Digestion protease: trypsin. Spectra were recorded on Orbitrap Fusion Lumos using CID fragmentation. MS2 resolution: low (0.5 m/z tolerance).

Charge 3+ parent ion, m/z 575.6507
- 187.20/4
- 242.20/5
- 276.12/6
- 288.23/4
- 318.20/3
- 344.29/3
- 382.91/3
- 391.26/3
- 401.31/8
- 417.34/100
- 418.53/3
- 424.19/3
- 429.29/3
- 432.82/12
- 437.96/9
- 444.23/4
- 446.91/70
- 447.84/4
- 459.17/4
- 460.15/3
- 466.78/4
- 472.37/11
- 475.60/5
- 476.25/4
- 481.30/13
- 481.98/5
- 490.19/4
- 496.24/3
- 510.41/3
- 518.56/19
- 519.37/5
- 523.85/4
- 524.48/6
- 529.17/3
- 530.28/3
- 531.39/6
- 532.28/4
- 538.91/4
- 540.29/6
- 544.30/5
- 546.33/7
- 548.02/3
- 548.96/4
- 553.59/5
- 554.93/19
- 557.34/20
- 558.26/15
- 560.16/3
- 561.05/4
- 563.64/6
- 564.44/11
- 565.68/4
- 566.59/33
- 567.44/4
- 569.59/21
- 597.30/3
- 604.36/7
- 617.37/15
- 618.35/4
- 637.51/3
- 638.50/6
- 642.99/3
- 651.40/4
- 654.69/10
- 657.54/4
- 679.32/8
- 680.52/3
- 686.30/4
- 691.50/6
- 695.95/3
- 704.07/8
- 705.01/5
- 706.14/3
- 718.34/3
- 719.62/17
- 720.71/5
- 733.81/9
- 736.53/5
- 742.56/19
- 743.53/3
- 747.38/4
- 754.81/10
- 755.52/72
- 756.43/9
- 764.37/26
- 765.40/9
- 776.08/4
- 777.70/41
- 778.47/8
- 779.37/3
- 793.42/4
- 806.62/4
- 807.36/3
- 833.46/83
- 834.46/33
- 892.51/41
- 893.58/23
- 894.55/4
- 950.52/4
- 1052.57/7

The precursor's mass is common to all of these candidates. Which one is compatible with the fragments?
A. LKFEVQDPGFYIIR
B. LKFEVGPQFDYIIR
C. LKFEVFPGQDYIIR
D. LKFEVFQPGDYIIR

D, which is LKFEVFQPGDYIIR.

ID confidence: 0.99
Fragment assignments:
242.20,b_2+
288.23,y_2+
401.31,y_3+
417.34,y_7++
437.96,b_7-H2O++
446.91,b_7++
472.37,y_8-H2O++
481.30,y_8++
523.85,b_9++
554.93,y_9++
564.44,y_4+
604.36,y_10++
617.37,b_5+
618.35,b_5+ isotope
679.32,y_5+
719.62,b_12++
742.56,y_12++
747.38,b_6-NH3+
764.37,b_6+
765.40,b_6+ isotope
833.46,y_7+
834.46,y_7+ isotope
892.51,b_7+
893.58,b_7+ isotope